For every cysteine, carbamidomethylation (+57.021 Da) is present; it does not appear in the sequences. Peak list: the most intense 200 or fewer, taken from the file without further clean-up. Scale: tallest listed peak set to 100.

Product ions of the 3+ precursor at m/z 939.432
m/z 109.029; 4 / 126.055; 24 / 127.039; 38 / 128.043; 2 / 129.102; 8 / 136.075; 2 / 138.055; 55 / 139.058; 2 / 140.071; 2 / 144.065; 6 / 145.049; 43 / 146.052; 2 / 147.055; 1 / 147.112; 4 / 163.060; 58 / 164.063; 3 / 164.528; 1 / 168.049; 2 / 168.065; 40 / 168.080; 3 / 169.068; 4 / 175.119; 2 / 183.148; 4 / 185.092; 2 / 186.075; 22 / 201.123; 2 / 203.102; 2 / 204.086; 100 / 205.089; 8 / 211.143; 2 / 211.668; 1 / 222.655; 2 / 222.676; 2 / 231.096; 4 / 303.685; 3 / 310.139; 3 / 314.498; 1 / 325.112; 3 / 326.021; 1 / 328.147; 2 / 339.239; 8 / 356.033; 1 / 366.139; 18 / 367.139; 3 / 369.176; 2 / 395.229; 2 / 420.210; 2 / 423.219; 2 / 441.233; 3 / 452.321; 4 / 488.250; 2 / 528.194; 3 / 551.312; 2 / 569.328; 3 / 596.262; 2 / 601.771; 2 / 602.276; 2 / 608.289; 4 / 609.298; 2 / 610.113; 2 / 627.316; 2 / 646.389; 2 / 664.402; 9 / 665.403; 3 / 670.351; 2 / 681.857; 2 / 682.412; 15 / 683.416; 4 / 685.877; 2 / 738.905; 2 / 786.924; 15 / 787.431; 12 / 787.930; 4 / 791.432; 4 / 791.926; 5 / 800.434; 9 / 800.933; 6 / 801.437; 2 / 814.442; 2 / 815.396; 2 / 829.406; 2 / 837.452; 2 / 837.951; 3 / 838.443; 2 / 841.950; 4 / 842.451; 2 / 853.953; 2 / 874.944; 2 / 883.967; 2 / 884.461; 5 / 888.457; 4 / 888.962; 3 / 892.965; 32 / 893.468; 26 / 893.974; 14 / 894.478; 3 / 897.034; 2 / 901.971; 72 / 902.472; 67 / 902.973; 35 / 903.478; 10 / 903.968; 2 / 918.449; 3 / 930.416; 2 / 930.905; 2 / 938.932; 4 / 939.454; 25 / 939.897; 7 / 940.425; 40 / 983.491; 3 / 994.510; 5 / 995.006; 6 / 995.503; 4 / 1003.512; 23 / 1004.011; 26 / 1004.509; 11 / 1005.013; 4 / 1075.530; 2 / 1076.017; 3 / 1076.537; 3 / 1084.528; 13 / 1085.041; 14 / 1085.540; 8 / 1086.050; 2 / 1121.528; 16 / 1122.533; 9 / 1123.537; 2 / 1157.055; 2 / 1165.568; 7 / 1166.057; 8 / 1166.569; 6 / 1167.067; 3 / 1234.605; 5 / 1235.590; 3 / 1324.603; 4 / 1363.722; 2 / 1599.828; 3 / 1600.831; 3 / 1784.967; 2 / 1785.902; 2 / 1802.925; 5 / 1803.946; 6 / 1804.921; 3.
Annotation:
- y1 +K, 147.11
- y4 +GTD, 420.21
- y6 +ST, 608.29
- y9 +PVN, 918.45
- b2 +ET, 231.10
- b3 +P, 328.15
- b4 +I, 441.23
- b5 +K, 569.33
- b6 +I, 682.41
- y1-H2O, 129.10
- b3-H2O, 310.14
- b4-H2O, 423.22
- b5-H2O, 551.31
- b6-H2O, 664.40
- a2, 203.10
- HexNAc fragment oxonium, 138.06
- HexNAc fragment oxonium, 144.07
- HexNAc-2H2O oxonium, 168.07
- HexNAc-H2O oxonium, 186.08
- HexNAc oxonium, 204.09
- HexHexNAc oxonium, 366.14
- Hex2HexNAc oxonium, 528.19
- Y0^2, 800.43
- Y1^2, 901.97
- Y2^2, 1003.51
- Y3^2, 1084.53
- Y4^2, 1165.57
- Y1, 1802.93
- int. PI-CO, 183.15
- int. PI, 211.14
- int. PIK, 339.24
- int. PIKI, 452.32
- HexNAc fragment oxonium+i, 139.06
- HexNAc-2H2O oxonium+i, 169.07
- HexNAc oxonium+i, 205.09
- HexHexNAc oxonium+i, 367.14
- b6-H2O+i, 665.40
- b6+i, 683.42
- Y0^2+i, 800.93
- Y0^2+2i, 801.44
- Y1^2+i, 902.47
- Y1^2+2i, 902.97
- Y1^2+3i, 903.48
- Y2^2+i, 1004.01
- Y2^2+2i, 1004.51
- Y2^2+3i, 1005.01
Potential peptides:
  ETPIKIPVN[+1216.4229]STGTDK [0.90]
PTMs: an N-glycan of composition HexNAc2Hex5 on N9
Elemental formula: C115H194N20O60
Calculated monoisotopic mass: 2815.2744 Da
Share of listed intensity explained: 52%
Cleavages seen: 8 of 14

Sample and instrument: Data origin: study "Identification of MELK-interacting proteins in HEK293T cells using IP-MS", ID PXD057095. The specimen is from Homo sapiens. Experimental condition: strain: HEK293T; material: cell lysate; extract: anti-FLAG immunoprecipitate, 3×FLAG peptide eluate; time: 48 h after transfection. Proteins were subjected to digestion with trypsin. MS2 spectra: HCD, acquired on Q Exactive HF.